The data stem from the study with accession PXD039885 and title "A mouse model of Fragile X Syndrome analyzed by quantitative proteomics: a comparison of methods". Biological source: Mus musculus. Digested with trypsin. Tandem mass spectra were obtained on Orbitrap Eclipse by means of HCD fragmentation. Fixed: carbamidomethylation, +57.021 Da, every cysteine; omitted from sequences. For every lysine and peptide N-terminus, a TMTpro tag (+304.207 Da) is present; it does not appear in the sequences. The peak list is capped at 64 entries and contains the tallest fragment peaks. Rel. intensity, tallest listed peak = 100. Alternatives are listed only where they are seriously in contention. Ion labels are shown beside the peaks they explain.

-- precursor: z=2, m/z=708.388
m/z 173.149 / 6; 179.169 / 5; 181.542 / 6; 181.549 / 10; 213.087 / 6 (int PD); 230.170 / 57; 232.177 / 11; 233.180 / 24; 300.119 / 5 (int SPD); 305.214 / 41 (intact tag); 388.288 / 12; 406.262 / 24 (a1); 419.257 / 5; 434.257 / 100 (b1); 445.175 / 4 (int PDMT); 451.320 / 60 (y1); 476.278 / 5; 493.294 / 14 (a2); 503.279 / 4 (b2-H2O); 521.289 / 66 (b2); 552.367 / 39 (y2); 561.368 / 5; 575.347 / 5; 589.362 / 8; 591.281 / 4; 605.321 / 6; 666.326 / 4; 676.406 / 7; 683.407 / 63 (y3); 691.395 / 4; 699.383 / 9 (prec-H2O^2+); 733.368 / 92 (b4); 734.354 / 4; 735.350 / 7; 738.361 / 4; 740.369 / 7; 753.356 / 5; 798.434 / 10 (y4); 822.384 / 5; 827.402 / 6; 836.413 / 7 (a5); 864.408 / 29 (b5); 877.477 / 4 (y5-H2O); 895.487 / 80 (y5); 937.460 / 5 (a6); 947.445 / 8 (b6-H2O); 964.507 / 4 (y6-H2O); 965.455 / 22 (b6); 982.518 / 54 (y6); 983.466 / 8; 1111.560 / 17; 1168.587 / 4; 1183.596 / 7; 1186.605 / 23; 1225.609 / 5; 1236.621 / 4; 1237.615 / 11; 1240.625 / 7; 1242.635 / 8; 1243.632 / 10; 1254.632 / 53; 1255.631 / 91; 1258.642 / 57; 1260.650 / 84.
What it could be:
1) ESPDMTK 0.99
Modified residues: only the fixed ones | Share of listed intensity explained: 55% | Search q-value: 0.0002 | Protein match: Nucleolysin TIAR (Tial1, P70318) | Precursor neutral mass: 1414.761 Da